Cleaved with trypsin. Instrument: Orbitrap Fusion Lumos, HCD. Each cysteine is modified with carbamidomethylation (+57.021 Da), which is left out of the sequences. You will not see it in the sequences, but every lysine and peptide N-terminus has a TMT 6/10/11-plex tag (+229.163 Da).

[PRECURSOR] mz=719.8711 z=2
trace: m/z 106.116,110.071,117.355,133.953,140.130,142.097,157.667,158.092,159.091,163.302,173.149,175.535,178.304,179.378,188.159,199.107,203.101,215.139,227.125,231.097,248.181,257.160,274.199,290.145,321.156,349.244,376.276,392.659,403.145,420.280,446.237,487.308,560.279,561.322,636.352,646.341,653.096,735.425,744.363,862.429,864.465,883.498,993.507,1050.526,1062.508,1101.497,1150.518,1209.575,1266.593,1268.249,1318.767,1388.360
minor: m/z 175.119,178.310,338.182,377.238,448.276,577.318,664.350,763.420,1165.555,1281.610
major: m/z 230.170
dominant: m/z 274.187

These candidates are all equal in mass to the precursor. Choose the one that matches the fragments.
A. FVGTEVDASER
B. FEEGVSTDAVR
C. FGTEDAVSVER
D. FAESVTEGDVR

(D)
Per candidate, the matched b and y ions number 4 for A, 5 for B, 4 for C and 14 for D.

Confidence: 0.99
Explained peaks: 175.119 -> y1, 274.187 -> y2, 446.237 -> y4, 862.429 -> y8, 1062.508 -> y10, 377.238 -> b1, 448.276 -> b2, 577.318 -> b3, 664.350 -> b4, 763.420 -> b5, 864.465 -> b6, 993.507 -> b7, 1050.526 -> b8, 1165.555 -> b9, 158.092 -> y1-NH3, 257.160 -> y2-NH3, 646.341 -> b4-H2O, 349.244 -> a1, 420.280 -> a2, 636.352 -> a4, 735.425 -> a5, 203.101 -> internal TE-CO, 231.097 -> internal TE, 403.145 -> internal TEGD, 230.170 -> intact tag